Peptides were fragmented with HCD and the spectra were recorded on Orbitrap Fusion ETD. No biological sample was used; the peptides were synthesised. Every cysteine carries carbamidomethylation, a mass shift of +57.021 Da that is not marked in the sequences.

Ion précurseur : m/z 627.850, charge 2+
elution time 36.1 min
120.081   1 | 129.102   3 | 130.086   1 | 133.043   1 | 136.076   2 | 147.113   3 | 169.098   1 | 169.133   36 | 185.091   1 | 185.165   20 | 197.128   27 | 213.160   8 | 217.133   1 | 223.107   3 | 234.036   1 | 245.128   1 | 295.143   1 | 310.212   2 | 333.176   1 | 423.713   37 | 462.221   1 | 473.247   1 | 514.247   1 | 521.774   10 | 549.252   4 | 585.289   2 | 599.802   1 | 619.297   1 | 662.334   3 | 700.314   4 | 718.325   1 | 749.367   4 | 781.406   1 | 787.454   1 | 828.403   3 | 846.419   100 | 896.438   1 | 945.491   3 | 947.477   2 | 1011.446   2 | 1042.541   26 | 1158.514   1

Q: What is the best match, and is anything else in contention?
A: LVPVPSLSEADK
Match confidence: very strong, 99%
Other candidates: none

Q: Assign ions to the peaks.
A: 129.102 y1-H2O; 130.086 y1-NH3; 147.113 y1; 169.133 int. VP-CO; 185.091 int. PS; 185.165 a2; 197.128 int. VP; 213.160 b2; 310.212 b3; 333.176 y3; 423.713 y8^2; 462.221 y4; 473.247 y9^2; 514.247 int. PSLSE; 521.774 y10^2; 549.252 y5; 585.289 int. PSLSEA; 662.334 y6; 749.367 y7; 828.403 y8-H2O; 846.419 y8; 945.491 y9; 1042.541 y10

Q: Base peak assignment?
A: m/z: 846.419 | Ion: y8 | Description: the last 8 residues (PSLSEADK), charge 1+

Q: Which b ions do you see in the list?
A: b2 and b3.